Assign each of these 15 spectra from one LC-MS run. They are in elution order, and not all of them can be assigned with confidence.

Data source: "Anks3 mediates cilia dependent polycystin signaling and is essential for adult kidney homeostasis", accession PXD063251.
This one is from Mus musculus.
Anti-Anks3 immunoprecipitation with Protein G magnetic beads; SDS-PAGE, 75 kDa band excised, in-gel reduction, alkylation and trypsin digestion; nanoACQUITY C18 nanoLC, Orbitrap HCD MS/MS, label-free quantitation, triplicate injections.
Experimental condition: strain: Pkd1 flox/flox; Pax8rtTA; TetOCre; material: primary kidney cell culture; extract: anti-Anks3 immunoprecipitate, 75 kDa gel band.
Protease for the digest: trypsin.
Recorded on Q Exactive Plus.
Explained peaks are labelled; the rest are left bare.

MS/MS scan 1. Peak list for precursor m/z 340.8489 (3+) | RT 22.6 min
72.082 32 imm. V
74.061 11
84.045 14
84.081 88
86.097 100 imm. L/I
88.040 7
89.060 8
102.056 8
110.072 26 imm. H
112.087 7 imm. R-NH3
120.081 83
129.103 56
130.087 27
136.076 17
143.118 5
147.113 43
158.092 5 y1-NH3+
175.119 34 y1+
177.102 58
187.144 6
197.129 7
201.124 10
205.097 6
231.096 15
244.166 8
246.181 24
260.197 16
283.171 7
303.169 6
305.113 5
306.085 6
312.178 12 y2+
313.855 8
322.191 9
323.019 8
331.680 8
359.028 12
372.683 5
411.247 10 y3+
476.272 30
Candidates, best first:
* SSHNLAVHR	fairly confident, 90%
Precursor mass error: -1.2 ppm
Backbone bonds with an ion: 3 of 8

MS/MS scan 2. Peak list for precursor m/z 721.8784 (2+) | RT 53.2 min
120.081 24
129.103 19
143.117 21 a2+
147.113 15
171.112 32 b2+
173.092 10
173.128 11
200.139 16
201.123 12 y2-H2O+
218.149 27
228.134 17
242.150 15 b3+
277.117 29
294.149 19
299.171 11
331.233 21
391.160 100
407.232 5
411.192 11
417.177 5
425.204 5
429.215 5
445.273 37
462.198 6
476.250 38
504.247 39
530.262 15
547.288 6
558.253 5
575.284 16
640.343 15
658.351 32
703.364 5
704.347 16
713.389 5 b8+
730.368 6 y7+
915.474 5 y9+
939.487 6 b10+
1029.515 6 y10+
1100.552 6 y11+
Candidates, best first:
* GLATANGKPEPTSIS	confident, 99%
Precursor mass error: +0.7 ppm
Backbone bonds with an ion: 7 of 14

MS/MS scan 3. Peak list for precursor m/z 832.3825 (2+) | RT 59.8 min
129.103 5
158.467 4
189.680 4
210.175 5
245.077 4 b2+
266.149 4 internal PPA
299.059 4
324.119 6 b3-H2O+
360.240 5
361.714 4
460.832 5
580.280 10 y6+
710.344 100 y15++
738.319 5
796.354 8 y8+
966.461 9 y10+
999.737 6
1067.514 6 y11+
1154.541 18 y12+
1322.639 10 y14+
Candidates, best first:
* EDPPASTGITDYGGAGR	fairly confident, 90%
Precursor mass error: +1.1 ppm
Backbone bonds with an ion: 7 of 16

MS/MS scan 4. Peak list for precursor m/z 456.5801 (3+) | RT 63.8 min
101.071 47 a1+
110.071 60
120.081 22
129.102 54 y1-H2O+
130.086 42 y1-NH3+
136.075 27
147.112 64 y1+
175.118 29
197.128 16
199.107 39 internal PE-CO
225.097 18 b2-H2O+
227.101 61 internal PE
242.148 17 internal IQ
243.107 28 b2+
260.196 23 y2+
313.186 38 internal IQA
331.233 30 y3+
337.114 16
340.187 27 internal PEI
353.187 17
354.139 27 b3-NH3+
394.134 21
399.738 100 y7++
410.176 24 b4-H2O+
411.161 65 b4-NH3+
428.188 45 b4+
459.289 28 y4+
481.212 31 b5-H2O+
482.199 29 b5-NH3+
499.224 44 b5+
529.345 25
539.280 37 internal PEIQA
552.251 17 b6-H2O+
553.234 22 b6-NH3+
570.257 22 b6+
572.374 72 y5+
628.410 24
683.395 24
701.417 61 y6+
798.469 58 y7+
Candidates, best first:
* QNQGAAPEIQALK	confident, 99%
Precursor mass error: -1.5 ppm
Backbone bonds with an ion: 10 of 12

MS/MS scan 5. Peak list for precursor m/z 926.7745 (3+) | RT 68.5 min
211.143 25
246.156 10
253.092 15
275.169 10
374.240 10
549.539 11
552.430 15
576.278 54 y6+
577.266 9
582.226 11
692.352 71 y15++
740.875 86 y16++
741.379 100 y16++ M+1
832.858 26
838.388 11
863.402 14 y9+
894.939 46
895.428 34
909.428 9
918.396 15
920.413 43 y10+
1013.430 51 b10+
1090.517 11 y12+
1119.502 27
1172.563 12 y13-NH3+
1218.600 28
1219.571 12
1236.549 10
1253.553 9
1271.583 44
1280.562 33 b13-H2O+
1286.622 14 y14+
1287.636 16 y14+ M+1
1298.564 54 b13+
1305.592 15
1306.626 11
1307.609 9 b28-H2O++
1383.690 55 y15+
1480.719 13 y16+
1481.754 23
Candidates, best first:
* AGGPKPC(cam)SEEPSTPPPVAVGTGEPGGSMK	fairly confident, 90%
Precursor mass error: +0.6 ppm
Backbone bonds with an ion: 8 of 28

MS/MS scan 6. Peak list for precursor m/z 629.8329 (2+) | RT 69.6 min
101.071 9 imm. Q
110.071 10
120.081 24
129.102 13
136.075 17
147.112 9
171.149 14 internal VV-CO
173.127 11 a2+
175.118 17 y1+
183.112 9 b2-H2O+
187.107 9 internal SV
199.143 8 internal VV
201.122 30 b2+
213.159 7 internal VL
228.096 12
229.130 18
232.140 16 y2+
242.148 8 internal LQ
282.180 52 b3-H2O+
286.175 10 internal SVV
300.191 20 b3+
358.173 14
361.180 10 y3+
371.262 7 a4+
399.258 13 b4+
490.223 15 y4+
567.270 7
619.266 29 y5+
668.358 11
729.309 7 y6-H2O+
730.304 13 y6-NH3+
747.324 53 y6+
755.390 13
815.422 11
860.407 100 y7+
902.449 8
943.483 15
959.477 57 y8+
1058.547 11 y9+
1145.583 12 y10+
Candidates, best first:
* LSVVLQEEEGR	confident, 99%
Precursor mass error: -4.2 ppm
Backbone bonds with an ion: 10 of 10

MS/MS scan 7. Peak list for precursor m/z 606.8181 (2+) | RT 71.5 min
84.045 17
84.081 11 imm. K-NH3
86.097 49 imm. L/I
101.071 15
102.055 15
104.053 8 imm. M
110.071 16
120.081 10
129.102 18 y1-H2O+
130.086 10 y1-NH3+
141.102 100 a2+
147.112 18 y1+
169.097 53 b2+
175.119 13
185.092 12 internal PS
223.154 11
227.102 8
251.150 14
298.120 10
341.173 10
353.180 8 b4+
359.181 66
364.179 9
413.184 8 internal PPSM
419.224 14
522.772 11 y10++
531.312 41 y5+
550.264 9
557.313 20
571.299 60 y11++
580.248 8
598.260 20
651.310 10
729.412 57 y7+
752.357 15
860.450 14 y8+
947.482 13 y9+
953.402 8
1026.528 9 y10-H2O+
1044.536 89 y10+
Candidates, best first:
* APPSMPTPSSLK	confident, 99%
Precursor mass error: -0.3 ppm
Backbone bonds with an ion: 7 of 11
Probably mixed in: HIMSEPEEITTMSGQK/3 at m/z 606.62, with b2+ 251.150, y4+ 419.224, y5+ 550.264, b5+ 598.260, y6+ 651.310, y7+ 752.357, b8+ 953.402

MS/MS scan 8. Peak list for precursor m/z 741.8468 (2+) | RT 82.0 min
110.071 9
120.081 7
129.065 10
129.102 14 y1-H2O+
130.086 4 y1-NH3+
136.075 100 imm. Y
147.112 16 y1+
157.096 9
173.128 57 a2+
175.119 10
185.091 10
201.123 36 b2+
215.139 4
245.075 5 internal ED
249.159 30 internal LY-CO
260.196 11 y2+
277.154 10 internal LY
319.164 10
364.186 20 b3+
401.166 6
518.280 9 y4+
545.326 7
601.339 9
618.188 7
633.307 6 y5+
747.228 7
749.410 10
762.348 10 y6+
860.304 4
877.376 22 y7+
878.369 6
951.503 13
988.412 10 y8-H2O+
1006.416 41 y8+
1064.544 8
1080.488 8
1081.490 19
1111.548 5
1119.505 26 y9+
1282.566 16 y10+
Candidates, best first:
* SLYLEDEDEEIK	confident, 99%
Precursor mass error: +1.2 ppm
Backbone bonds with an ion: 9 of 11

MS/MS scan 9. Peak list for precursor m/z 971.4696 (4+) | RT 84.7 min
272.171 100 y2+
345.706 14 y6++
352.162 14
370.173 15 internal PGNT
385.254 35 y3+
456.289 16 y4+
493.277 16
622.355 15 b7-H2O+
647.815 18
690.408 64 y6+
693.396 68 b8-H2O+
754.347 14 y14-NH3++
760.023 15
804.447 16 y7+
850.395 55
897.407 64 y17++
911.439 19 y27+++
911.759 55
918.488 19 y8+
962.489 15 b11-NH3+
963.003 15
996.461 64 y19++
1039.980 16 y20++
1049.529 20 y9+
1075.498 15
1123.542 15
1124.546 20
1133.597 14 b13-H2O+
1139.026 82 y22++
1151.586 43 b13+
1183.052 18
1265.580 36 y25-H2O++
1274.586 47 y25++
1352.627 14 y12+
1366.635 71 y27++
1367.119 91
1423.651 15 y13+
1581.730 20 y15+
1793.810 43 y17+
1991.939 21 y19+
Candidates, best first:
* TVVGPSVAPGNTAPSPSSPTSPTPDGTASSEMNNPHAIPR	fairly confident, 90%
Precursor mass error: +0.1 ppm
Backbone bonds with an ion: 16 of 39

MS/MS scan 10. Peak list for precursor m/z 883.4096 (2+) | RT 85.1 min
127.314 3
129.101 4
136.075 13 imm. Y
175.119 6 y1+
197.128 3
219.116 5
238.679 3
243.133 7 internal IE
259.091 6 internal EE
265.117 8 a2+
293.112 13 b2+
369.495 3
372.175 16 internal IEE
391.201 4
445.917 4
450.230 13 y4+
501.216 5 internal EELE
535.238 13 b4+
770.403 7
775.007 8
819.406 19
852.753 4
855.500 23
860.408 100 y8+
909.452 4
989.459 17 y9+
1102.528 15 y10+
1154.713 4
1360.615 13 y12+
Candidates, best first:
* EYIEELEPPTDSSTR	confident, 99%
Precursor mass error: -0.4 ppm
Backbone bonds with an ion: 8 of 14

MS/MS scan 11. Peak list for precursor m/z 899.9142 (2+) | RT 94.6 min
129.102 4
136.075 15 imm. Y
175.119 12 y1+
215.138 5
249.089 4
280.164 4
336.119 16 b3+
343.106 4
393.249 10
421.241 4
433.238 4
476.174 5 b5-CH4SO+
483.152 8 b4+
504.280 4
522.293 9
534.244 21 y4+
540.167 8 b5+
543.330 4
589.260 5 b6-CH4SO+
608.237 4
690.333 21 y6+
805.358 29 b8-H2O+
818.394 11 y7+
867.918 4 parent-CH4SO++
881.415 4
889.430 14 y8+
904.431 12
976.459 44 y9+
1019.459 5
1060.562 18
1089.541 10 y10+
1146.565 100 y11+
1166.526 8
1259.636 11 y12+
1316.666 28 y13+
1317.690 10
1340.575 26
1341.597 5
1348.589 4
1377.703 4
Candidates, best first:
* DGYM(ox)GIGLSAQGVNMNR	confident, 99%
Precursor mass error: +0.0 ppm
Backbone bonds with an ion: 11 of 16

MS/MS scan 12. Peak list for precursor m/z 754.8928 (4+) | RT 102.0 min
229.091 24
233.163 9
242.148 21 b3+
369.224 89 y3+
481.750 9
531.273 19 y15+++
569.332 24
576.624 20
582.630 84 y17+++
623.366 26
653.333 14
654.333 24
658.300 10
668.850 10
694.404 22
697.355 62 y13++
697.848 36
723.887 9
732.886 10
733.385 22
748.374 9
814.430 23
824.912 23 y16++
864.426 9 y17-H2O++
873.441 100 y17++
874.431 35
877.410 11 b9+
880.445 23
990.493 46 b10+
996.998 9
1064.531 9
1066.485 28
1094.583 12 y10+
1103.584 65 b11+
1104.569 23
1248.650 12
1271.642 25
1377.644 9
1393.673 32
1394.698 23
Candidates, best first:
* LGAPNGHETLLPAPGPTPSDTLSSSHLPPR	fairly confident, 90%
Precursor mass error: +0.2 ppm
Backbone bonds with an ion: 10 of 29

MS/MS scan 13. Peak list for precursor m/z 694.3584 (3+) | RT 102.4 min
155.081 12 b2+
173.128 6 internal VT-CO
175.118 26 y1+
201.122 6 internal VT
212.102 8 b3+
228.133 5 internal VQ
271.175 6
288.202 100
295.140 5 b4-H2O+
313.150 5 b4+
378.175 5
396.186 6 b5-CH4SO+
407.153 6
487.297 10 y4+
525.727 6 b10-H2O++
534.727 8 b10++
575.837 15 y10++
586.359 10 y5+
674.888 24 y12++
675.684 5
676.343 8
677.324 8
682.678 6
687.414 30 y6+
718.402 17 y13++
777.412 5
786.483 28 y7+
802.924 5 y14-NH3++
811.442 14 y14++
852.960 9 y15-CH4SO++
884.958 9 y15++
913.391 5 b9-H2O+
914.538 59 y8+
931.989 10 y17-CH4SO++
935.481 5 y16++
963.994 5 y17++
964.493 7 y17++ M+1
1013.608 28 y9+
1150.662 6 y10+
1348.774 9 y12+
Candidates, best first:
* GPGTM(ox)WSPTHVQVTVLQAR	confident, 99%
Precursor mass error: +0.5 ppm
Backbone bonds with an ion: 14 of 18

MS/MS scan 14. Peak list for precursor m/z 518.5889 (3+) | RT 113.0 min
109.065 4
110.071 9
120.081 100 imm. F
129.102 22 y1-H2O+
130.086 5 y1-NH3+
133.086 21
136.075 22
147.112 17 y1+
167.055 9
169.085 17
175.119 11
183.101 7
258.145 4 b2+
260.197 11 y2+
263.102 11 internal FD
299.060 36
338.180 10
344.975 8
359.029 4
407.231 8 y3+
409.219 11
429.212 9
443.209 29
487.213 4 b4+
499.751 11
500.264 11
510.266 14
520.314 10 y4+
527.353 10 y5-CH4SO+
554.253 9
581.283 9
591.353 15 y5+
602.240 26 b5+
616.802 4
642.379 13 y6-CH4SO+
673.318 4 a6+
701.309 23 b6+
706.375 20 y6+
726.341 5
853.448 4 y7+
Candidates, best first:
* KENDDVFDALM(ox)LK	confident, 99%
Precursor mass error: +0.4 ppm
Backbone bonds with an ion: 10 of 12

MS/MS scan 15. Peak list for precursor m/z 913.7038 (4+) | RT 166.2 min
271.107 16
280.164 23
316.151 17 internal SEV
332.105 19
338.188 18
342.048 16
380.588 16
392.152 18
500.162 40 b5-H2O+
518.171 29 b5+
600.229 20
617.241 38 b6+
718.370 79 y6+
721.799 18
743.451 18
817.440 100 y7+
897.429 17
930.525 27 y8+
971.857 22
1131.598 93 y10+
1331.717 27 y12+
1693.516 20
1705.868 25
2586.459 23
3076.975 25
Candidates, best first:
* ADDSEVPSLPLGLTGAFEDTSFASLSNLVNENTLK	tentative, 60%